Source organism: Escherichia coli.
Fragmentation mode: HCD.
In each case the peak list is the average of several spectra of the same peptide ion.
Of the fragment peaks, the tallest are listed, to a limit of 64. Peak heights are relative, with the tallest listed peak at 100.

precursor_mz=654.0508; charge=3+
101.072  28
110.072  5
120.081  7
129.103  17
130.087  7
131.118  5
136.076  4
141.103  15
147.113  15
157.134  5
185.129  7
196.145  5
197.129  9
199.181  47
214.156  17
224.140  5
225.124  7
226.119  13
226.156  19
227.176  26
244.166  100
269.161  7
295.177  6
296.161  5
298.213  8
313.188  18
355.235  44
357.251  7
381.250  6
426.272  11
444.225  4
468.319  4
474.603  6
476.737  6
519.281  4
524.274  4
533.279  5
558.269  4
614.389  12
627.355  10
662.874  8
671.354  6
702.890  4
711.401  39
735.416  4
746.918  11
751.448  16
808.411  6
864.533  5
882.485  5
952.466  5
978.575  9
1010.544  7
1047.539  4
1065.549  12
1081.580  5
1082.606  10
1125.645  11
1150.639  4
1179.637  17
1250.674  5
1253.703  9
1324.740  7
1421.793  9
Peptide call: ILQLAPAGAFNLHGSLLPK, high, 99%
Modifications: none | Chemical formula: C92H150N24O23 | Share of listed intensity explained: 71% | Bond coverage: 14 of 18 | Protein's organism: Escherichia coli | Order not fixed by the main ion series: G8-A9, G14-L16
Peak annotations: [(101.072, "Imm-Q"), (110.072, "Imm-H"), (120.081, "Imm-F"), (129.103, "y1-H2O"), (130.087, "y1-NH3"), (147.113, "y1"), (157.134, "LA-CO internal"), (185.129, "LA internal"), (199.181, "a2"), (226.119, "PAG internal"), (226.156, "y2-H2O"), (227.176, "b2"), (244.166, "y2"), (313.188, "QLA internal"), (355.235, "b3"), (357.251, "y3"), (426.272, "LQLA internal"), (444.225, "PAGAF internal"), (468.319, "b4"), (558.269, "PAGAFN internal"), (614.389, "y6"), (627.355, "y12^2+"), (662.874, "y13^2+"), (702.890, "y14-NH3^2+"), (711.401, "y14^2+"), (746.918, "y15^2+"), (751.448, "y7"), (864.533, "y8"), (978.575, "y9"), (1125.645, "y10"), (1253.703, "y12"), (1324.740, "y13"), (1421.793, "y14")]